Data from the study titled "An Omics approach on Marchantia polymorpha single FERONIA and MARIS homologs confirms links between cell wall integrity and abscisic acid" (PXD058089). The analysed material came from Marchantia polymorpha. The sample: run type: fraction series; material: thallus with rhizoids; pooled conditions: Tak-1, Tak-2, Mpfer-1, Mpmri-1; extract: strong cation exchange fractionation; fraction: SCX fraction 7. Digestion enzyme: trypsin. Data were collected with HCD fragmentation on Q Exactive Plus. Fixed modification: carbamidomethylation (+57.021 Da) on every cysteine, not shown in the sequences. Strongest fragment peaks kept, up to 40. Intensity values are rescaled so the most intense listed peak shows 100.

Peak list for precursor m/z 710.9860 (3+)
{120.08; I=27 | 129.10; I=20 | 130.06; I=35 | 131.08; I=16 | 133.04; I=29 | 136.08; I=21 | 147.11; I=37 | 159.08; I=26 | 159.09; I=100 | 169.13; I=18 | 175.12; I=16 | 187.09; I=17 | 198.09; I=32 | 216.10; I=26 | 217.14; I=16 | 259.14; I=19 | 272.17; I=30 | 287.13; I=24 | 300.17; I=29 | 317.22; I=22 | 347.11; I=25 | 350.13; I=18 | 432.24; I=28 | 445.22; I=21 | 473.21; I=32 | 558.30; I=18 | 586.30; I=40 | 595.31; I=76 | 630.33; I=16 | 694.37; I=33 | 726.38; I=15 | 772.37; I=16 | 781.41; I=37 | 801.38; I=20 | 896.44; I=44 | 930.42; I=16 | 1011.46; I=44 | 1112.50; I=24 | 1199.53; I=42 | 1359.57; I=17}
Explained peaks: y1+ +K (147.11) | y3+ +AV (317.22) | y4+ +D (432.24) | y5+ +Y (595.31) | y6+ +V (694.37) | y7+ +S (781.41) | y8+ +D (896.44) | y9+ +D (1011.46) | y10+ +T (1112.50) | y11+ +S (1199.53) | y12+ +C (1359.57) | b2+ +AS (159.08) | b3+ +G (216.10) | b4+ +A (287.13) | b5+ +W (473.21) | b6+ +L (586.30) | b7+ +W (772.37) | y1-H2O+ (129.10) | b3-H2O+ (198.09) | a2+ (131.08) | a4+ (259.14) | a5+ (445.22) | a6+ (558.30) | internal WL-CO (272.17) | internal WL (300.17) | internal WC (347.11) | internal YDA (350.13) | imm(C(cam)) (133.04) | imm(Y) (136.08) | imm(W) (159.09)
ID: ASGAWLWCSTDDSVYDAVK (99%)
Modified residues: only the fixed ones
Calculated mass: 2129.9364 Da
Error: -0.1 ppm
Bond coverage: 16 of 18
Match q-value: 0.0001
Source protein: CBS domain-containing protein (AXG93_4751s1240, A0A176VE52)
Position in protein: 60-78
Taxon: Marchantia polymorpha